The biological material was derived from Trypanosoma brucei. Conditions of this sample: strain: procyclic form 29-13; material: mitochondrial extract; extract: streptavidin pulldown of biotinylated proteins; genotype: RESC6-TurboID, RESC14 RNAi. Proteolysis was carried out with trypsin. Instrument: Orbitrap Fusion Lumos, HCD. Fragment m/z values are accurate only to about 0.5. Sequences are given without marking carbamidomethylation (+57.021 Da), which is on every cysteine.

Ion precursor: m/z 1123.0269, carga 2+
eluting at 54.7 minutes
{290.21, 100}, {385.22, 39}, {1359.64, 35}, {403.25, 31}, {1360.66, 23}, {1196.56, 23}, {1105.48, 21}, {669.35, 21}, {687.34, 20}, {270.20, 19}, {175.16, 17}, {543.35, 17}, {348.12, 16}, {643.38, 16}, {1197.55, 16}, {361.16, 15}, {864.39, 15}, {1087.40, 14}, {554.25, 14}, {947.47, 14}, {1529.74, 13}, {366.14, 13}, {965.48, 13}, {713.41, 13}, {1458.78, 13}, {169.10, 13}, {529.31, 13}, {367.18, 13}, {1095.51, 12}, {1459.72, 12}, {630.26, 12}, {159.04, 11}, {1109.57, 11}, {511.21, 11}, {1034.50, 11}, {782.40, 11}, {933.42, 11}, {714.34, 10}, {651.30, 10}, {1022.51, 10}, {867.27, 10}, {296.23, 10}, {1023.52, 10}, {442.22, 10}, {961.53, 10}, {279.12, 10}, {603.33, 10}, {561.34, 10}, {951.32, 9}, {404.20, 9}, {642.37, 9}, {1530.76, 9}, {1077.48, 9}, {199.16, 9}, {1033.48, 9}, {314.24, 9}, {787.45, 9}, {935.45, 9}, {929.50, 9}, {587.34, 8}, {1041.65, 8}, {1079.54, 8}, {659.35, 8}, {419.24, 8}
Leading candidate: LISLCEAVYSSSASFSHSDGK (confident)
Formula: C96H149N25O35S; Calculated mass: 2244.0369 Da; Precursor mass error: +1.1 ppm; Bond coverage: 12 of 20; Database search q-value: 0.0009
Identified fragments: y5+ (543.35), y6+ (630.26), y8+ (864.39), y9+ (935.45), y10+ (1022.51), y11+ (1109.57), y12+ (1196.56), y13+ (1359.64), y14+ (1458.78), y15+ (1529.74), b3+ (314.24), b5+ (587.34), b7+ (787.45), b3-H2O+ (296.23), a2+ (199.16), y12+ M+1 (1197.55), y13+ M+1 (1360.66), y14+ M+1 (1459.72), y15+ M+1 (1530.76)